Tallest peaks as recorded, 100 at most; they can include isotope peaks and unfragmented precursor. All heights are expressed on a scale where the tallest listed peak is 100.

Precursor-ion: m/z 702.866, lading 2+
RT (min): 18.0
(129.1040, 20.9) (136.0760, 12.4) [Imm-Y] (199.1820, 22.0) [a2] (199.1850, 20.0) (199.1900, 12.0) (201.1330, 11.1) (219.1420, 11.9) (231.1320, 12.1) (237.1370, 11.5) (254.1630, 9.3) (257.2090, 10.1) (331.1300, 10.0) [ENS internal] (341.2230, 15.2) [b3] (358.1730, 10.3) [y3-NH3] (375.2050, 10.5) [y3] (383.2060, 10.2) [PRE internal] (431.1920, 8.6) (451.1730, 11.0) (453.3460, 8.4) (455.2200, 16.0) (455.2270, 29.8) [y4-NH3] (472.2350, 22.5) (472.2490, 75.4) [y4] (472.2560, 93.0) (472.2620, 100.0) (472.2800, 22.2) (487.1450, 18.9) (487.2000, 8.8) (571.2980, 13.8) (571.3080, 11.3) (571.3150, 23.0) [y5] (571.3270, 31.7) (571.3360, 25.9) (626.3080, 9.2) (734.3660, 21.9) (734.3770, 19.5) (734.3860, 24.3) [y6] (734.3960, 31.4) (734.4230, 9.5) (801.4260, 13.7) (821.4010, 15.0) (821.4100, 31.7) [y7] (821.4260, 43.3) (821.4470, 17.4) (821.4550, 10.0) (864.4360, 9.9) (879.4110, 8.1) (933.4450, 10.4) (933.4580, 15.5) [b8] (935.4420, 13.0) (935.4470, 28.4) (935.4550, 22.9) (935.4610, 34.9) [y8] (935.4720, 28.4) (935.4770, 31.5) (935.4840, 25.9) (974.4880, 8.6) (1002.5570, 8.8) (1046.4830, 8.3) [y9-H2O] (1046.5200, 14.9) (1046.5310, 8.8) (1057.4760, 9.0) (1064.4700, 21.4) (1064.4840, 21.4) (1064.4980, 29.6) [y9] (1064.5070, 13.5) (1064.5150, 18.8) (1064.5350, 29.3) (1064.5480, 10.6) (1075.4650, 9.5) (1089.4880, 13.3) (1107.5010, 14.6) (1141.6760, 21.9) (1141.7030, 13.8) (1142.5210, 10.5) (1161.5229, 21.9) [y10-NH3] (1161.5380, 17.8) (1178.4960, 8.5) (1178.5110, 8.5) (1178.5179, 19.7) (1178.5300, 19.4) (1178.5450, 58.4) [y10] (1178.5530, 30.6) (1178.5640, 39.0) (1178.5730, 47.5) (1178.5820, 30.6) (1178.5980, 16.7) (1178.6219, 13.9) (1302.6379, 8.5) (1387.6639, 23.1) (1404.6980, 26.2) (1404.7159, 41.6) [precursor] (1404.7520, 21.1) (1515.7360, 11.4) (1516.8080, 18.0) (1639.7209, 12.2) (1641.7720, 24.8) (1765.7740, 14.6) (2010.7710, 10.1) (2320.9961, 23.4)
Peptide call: LLNENSYVPREA, 0.99
Elemental formula: C61H97N17O21 | Share of listed intensity explained: 24% | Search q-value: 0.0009 | From protein: Transferrin receptor protein 1 (TFRC, P02786) | Location: 146-157 | Neutral mass: 1403.717 Da | Stretches of unproven order: R10-A12

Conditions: The specimen is from Homo sapiens. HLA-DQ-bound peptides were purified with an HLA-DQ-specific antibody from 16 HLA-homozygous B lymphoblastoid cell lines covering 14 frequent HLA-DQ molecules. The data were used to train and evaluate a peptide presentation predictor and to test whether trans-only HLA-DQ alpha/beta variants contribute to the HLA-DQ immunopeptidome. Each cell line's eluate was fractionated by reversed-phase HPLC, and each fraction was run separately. Measurement was carried out with no protease digestion. Spectra were acquired on TripleTOF 5600.